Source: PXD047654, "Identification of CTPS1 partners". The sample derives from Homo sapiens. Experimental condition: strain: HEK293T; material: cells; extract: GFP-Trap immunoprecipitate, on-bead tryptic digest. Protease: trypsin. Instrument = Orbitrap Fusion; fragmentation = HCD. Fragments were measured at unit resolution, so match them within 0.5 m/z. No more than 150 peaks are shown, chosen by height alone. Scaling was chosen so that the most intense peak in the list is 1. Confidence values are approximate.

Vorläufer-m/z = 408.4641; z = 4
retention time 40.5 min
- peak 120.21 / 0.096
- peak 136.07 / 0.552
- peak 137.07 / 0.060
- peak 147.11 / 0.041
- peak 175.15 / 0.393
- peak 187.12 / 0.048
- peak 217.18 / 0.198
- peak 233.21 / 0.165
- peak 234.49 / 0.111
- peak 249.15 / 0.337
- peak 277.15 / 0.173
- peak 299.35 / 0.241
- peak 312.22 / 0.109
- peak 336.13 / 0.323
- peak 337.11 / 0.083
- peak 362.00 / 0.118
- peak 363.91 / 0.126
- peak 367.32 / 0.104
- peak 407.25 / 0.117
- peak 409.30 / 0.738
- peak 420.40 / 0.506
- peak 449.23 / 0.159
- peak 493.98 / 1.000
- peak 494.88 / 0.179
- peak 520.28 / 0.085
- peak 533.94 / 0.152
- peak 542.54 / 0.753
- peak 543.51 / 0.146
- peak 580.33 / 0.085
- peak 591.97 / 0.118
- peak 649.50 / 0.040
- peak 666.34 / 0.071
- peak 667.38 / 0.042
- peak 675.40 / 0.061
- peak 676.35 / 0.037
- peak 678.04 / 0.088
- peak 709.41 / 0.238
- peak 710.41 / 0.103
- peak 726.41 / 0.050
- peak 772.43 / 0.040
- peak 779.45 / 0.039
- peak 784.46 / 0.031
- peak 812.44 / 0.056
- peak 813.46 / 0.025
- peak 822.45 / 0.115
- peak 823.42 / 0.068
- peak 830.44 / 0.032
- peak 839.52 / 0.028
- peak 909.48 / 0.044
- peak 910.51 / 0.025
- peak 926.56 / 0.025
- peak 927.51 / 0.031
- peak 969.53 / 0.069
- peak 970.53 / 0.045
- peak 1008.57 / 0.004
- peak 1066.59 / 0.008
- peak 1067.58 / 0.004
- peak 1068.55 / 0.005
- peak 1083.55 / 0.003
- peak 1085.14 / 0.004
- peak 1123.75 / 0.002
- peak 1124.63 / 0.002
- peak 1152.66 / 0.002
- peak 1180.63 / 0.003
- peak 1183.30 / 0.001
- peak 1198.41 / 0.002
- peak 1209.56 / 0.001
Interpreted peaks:
- 175.15: y1
- 312.22: y2
- 299.35: y4²⁺
- 726.41: y5
- 363.91: y5²⁺
- 839.52: y6
- 420.40: y6²⁺
- 493.98: y7²⁺
- 1083.55: y8
- 542.54: y8²⁺
- 362.00: y8³⁺
- 591.97: y9²⁺
- 649.50: y10²⁺
- 678.04: y11²⁺
- 277.15: b2
- 449.23: b4
- 580.33: y4-NH3
- 709.41: y5-NH3
- 822.45: y6-NH3
- 969.53: y7-NH3
- 249.15: a2
- 520.28: a5
- 120.21: Imm-F
- 136.07: Imm-Y
- 710.41: y5-NH3 M+1
- 823.42: y6-NH3 M+1
- 970.53: y7-NH3 M+1
Top candidate: LYGDVPFIEERHR (0.99)
Modifications: none | Chemical formula: C74H111N21O21 | Error: +0.6 ppm | Bond coverage: 10 of 12 | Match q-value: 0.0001 | Protein: CTP synthase 2 (CTPS2, Q9NRF8) | Protein positions: 467-479 | Protein's organism: Homo sapiens